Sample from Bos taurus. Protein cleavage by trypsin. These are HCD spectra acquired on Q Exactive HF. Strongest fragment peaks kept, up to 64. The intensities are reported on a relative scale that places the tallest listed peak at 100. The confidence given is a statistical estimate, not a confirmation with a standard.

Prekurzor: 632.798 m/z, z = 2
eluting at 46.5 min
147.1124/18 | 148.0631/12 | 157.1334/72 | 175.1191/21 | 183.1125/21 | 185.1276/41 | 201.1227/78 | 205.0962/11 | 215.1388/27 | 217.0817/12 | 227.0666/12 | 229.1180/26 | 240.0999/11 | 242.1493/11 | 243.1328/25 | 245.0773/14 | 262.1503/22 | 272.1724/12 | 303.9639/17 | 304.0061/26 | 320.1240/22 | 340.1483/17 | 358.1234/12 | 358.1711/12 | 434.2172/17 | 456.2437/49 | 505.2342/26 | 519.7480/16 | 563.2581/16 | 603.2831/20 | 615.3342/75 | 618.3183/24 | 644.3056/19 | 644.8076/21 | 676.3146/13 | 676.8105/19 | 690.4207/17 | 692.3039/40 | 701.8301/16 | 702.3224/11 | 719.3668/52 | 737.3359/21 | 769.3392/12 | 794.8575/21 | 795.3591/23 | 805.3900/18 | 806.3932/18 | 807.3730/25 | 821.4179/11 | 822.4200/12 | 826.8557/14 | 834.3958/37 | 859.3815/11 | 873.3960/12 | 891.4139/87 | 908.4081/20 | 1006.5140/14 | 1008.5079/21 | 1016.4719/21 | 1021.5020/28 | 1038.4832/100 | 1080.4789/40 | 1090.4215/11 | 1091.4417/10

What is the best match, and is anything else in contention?
#1 ALGDTGFM(ox)PPDK: 99%

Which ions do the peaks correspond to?
a2: 157.1334
y4: 456.2437
b2: 185.1276
y10: 1080.4789
y7: 807.3730
y10-CH4SO: 1016.4719
y8: 908.4081
y5: 603.2831
b7-H2O: 644.3056
y1: 147.1124
b3: 242.1493

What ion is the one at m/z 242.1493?
Identity of m/z 242.1493: b3 - the first 3 residues (ALG), charge 1+.